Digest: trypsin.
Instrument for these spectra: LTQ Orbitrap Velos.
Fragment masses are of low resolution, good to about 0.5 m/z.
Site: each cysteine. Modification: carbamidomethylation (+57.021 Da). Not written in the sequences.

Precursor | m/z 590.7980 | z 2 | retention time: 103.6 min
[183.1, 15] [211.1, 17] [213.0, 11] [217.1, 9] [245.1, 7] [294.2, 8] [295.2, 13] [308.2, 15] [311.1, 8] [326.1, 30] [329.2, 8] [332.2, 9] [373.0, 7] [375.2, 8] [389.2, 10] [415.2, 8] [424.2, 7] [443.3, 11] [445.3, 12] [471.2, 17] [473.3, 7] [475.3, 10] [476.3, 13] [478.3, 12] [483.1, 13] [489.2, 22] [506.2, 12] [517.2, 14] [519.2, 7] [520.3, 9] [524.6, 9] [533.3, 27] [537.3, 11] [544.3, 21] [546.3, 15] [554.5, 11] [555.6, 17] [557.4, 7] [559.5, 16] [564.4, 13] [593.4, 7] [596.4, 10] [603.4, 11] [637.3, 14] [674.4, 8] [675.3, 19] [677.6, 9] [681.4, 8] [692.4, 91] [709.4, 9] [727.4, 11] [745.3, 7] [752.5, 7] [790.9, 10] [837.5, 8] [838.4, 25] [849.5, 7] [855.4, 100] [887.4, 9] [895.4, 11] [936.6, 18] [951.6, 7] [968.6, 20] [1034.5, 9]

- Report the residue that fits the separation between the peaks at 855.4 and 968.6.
  Delta = 113.2; match: leucine or isoleucine (L/I) (residue mass 113.1).

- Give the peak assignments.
  294.2: y2 +FK, 692.4: y5 +FNH, 855.4: y6 +Y, 968.6: y7 +L, 533.3: y8++ +P, 213.0: b2 +DP, 326.1: b3 +L, 489.2: b4 +Y, 887.4: b7 +FNH, 1034.5: b8 +F, 674.4: y5-H2O, 675.3: y5-NH3, 837.5: y6-H2O, 951.6: y7-NH3, 308.2: b3-H2O, 471.2: b4-H2O

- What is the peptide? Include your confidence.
  DPLYFNHFK (0.99)